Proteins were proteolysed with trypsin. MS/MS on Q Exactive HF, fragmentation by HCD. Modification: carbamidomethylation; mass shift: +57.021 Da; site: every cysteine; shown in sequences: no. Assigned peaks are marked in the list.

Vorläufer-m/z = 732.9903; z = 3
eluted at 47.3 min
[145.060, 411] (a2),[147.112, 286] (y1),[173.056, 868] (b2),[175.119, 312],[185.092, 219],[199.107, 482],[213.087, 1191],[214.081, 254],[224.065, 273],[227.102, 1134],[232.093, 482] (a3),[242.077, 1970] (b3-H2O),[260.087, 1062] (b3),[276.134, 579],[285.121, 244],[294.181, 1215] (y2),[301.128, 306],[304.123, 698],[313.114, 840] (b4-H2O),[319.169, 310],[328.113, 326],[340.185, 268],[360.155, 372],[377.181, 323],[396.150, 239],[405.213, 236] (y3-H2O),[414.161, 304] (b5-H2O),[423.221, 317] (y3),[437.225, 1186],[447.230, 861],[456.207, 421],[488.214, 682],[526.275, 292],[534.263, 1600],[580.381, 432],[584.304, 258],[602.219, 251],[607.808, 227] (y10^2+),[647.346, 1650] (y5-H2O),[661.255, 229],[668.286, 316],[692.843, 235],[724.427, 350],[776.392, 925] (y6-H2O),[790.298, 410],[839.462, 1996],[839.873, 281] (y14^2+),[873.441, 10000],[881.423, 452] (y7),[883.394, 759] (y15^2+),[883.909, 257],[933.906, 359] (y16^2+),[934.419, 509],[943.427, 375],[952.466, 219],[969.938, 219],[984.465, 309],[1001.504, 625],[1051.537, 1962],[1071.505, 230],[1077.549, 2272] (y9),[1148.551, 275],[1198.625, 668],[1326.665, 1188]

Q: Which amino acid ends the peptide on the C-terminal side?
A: Lysine (K).

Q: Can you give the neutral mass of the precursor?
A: 2195.949 Da, obtained as 3 × (m/z − 1.00728).

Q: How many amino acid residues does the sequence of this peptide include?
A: 20 amino acid residues.

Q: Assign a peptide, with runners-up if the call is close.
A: DGSATSGEDYHPVSEEIEFK
Estimated confidence: 0.99
Lower-ranked matches: none
Likely co-fragmented peptide: VGVKPVGSDPDFQPELSGAGSR/3 at m/z 733.71, with 175.119 = y1, 319.169 = y3, 447.230 = y5, 534.263 = y6, 580.381 = b6, 839.462 = b9, 873.441 = y9, 1001.504 = y10, 1051.537 = b11, 1326.665 = b13